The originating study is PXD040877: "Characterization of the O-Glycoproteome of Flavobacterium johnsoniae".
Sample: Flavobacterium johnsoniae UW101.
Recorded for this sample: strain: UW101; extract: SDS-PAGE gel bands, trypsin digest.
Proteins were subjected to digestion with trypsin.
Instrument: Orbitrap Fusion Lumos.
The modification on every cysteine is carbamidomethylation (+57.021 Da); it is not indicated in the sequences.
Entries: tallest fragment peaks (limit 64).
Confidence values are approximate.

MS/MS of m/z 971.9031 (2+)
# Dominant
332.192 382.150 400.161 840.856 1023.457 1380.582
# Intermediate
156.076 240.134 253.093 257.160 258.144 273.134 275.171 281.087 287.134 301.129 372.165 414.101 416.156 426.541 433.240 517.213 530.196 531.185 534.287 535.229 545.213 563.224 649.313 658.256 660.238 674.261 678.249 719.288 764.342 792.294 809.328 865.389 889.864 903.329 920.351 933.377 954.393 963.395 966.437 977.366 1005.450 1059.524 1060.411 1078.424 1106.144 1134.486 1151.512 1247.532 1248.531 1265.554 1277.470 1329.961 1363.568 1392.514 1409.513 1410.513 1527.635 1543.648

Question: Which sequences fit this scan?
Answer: FDHYDNQGTTDDTTGQK
Conf.: firm, 99%

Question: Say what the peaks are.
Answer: 253.093 -> internal DH, 257.160 -> y(2)-18, 258.144 -> y(2)-17, 273.134 -> internal HY-28, 275.171 -> y(2), 287.134 -> internal QGT, 301.129 -> internal HY, 332.192 -> y(3), 372.165 -> a(3), 382.150 -> b(3)-18, 400.161 -> b(3), 416.156 -> internal DHY, 433.240 -> y(4), 530.196 -> internal HYDN, 531.185 -> internal DHYD, 534.287 -> y(5), 535.229 -> a(4), 545.213 -> b(4)-18, 563.224 -> b(4), 649.313 -> y(6), 660.238 -> b(5)-18, 678.249 -> b(5), 764.342 -> y(7), 792.294 -> b(6), 840.856 -> y(15)(2+), 865.389 -> y(8), 903.329 -> b(7)-17, 920.351 -> b(7), 963.395 -> precursor-17(2+), 966.437 -> y(9), 977.366 -> b(8), 1005.450 -> y(10)-18, 1023.457 -> y(10), 1060.411 -> b(9)-18, 1078.424 -> b(9), 1134.486 -> y(11)-17, 1151.512 -> y(11), 1248.531 -> y(12)-17, 1265.554 -> y(12), 1277.470 -> b(11)-17, 1363.568 -> y(13)-17, 1380.582 -> y(13), 1409.513 -> b(12), 1410.513 -> b(12) iso1, 1543.648 -> y(14)

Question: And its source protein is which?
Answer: TonB-dependent siderophore receptor (Fjoh_4221, A5FC34), residues 536 to 552.